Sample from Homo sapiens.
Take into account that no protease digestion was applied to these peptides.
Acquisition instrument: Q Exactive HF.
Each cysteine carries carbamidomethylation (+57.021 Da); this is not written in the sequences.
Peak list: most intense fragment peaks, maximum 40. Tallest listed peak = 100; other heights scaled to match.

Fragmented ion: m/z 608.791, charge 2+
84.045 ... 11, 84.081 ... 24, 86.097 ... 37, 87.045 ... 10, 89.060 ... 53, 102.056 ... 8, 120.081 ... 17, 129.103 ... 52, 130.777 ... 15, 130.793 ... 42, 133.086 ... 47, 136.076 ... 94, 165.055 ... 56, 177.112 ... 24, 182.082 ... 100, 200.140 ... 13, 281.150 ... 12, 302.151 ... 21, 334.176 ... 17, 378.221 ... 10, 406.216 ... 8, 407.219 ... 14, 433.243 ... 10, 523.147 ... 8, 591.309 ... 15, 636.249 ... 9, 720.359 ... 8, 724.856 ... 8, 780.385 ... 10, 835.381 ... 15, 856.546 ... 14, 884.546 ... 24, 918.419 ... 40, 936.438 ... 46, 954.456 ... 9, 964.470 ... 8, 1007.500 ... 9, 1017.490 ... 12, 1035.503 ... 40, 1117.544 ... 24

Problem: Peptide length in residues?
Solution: Length: 10 residues.

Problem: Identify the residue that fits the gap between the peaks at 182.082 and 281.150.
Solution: That is a gap of 99.068, so it matches valine (V) (residue mass 99.068).

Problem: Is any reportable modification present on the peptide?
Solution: Nope.

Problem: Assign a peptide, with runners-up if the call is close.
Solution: AKYLDEDTVY
Chance of being right: 99%

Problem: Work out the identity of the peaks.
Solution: 84.05 is E-H2O immonium; 84.08 is K-NH3 immonium; 86.10 is L/I immonium; 102.06 is E immonium; 136.08 is Y immonium; 182.08 is y1; 200.14 is b2; 281.15 is y2; 591.31 is b5; 720.36 is b6; 835.38 is b7; 918.42 is b8-H2O; 936.44 is b8; 1007.50 is a9; 1017.49 is b9-H2O; 1035.50 is b9

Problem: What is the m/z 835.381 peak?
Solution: m/z 835.381 is due to b7, that is, the first 7 residues (AKYLDED), charge 1+.

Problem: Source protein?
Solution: S-adenosylmethionine synthase isoform type-1 (MAT1A, Q00266), residues 233 to 242.